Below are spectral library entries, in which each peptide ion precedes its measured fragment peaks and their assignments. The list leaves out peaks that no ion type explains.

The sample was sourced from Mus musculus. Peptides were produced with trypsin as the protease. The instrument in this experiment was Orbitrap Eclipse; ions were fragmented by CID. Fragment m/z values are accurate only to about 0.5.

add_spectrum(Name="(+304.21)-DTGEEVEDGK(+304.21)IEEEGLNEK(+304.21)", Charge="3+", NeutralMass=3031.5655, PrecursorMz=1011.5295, peakList=[
    (1179.63, 100, "b8"),
    (927.46, 91, "y11++"),
    (1180.66, 47, "b8 isotope"),
    (1292.01, 41, "b18++"),
    (1307.53, 41, "y18++"),
    (918.72, 31, "y11-H2O++"),
    (1085.14, 30, "b14++"),
    (451.28, 28, "y1"),
    (1122.62, 24, "y7"),
    (993.55, 22, "y6"),
    (891.57, 22, "b11++"),
    (1227.38, 21, "b17++"),
    (864.52, 21, "y5"),
    (836.33, 21, "b5"),
    (1164.06, 21, "y15++"),
    (834.94, 20, "b10++"),
    (420.19, 19, "b1"),
    (1364.77, 19, "y9"),
    (1064.60, 15, "b7"),
    (1365.78, 15, "y9 isotope"),
    (956.21, 14, "b12++"),
    (935.38, 13, "b6"),
    (1090.30, 12, "y14-H2O++"),
    (1854.05, 11, "y11"),
    (865.65, 10, "y5 isotope"),
    (1099.01, 10, "y14++"),
    (1065.60, 8, "b7 isotope"),
    (1233.71, 8, "y8-H2O"),
    (580.22, 7, "y2"),
    (1123.62, 6, "y7 isotope"),
    (808.41, 5, "a5")
])
Estimated confidence: almost certain, 99%